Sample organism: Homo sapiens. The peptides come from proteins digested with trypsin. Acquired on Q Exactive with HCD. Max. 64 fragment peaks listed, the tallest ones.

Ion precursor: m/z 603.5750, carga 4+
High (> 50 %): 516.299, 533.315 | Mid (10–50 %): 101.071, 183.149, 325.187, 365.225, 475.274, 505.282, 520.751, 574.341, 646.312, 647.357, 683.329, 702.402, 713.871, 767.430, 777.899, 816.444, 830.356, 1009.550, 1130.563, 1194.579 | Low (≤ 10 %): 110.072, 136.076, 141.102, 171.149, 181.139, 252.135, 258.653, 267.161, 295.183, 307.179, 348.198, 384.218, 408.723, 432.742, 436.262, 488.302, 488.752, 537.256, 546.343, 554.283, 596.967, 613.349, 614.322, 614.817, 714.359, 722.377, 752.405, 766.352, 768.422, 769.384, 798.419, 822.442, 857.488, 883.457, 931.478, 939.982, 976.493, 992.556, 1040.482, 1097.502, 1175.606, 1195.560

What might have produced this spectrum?
R[Label:13C(6)]PAGSVQNPVYHNQPLNPAPSR[Label:13C(6)]
Estimated confidence: confident, 99%

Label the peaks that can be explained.
533.315 -> y5, 777.899 -> b14 2+, 365.225 -> y3, 647.357 -> y6, 816.444 -> b8, 574.341 -> b6, 702.402 -> b7, 475.274 -> b5, 713.871 -> b13 2+, 101.071 -> imm Q, 325.187 -> PLN internal, 769.384 -> b14-NH3 2+, 546.343 -> a6, 110.072 -> imm H, 181.139 -> y1, 857.488 -> y8, 798.419 -> y14 2+, 348.198 -> y3-NH3, 436.262 -> y4, 267.161 -> y5 2+, 939.982 -> b17 2+, 136.076 -> imm Y, 408.723 -> b8 2+, 931.478 -> b17-NH3 2+

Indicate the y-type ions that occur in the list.
y1, y3, y4, y5, y6, y8 and y14.

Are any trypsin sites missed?
No, none.

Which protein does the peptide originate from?
Epidermal growth factor receptor (EGFR, P00533), residues 1100 to 1121.

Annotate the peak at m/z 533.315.
Ion: y5. m/z: 533.315. Corresponds to the last 5 residues (PAPSR), charge 1+.